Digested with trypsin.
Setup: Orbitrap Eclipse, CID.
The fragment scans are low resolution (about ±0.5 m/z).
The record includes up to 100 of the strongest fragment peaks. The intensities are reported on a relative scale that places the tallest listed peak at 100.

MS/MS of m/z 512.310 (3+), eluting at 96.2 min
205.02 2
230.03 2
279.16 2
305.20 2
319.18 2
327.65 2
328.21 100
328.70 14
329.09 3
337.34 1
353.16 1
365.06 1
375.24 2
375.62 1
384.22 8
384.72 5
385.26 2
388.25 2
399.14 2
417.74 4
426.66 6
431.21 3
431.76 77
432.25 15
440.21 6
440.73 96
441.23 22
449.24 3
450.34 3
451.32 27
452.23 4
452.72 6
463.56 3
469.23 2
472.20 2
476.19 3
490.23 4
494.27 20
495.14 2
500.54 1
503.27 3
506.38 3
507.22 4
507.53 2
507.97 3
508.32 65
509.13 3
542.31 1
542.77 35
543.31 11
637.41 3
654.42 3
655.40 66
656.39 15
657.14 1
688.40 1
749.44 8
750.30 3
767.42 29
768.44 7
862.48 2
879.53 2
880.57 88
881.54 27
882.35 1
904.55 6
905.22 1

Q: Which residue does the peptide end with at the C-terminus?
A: Lysine [K].

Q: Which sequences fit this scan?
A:
1. [TMTpro]-VFDTLFGK[TMTpro], almost certain, 99%

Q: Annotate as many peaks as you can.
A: 328.21 y3^2, 384.22 b4^2, 431.76 b5-H2O^2, 440.73 b5^2, 451.32 y1, 452.23 y1 isotope, 508.32 y2, 509.13 y2 isotope, 542.77 b7^2, 637.41 y3-H2O, 655.40 y3, 656.39 y3 isotope, 749.44 b4-H2O, 750.30 b4-H2O isotope, 767.42 b4, 880.57 b5, 881.54 b5 isotope

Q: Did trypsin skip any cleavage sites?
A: There are none.

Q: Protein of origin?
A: O-methyltransferase (KY5_6672c, A0A291QIR9), residues 129 to 136.

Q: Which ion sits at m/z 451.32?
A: What appears at m/z 451.32 is y1, namely the last residue (K), charge 1+.